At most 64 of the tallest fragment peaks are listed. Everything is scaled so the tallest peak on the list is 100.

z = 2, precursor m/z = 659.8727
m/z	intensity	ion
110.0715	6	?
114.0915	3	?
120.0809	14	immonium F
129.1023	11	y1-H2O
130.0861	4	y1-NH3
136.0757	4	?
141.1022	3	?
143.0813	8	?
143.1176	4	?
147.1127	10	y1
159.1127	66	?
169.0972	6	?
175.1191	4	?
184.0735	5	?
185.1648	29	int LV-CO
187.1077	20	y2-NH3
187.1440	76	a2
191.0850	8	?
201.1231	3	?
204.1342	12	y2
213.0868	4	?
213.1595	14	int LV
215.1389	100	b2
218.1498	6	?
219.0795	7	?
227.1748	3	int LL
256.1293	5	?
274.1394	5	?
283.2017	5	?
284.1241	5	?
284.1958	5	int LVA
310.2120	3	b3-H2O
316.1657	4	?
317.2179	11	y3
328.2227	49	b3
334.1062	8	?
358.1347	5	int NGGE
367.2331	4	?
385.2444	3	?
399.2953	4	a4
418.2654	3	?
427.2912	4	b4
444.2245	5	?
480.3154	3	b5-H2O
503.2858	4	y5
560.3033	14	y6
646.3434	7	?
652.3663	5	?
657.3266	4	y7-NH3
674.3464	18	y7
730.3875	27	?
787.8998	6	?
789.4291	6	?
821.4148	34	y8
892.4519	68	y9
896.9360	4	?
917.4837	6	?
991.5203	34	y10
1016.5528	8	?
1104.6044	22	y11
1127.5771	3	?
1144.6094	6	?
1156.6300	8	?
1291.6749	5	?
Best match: TLLVAFNGGEIGK - 0.99
Mods: none | Molecular formula: C60H99N15O18 | Precursor mass error: +1.2 ppm | Intensity explained: 68% | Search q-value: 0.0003 | Taxon: Phaffia rhodozyma | Precursor neutral mass: 1317.731 Da | Order not fixed by the main ion series: T1-L2, G9-E10
Probably mixed in: SVSMDPAFQVQHSFSLAK (3+), giving 218.1498 -> y2, 274.1394 -> b3, 418.2654 -> y4, 652.3663 -> y6, 789.4291 -> y7, 917.4837 -> y8, 1016.5528 -> y9, 1144.6094 -> y10, 1291.6749 -> y11

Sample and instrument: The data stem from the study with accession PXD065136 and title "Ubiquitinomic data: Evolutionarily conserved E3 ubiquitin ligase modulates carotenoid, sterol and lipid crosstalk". Organism: Phaffia rhodozyma. Experimental condition: strain: CBS 6938; material: cells; time: 12 h culture; extract: K-ε-GG ubiquitin remnant peptide enrichment. Protease for the digest: trypsin. Which instrument and fragmentation? Q Exactive HF-X and HCD.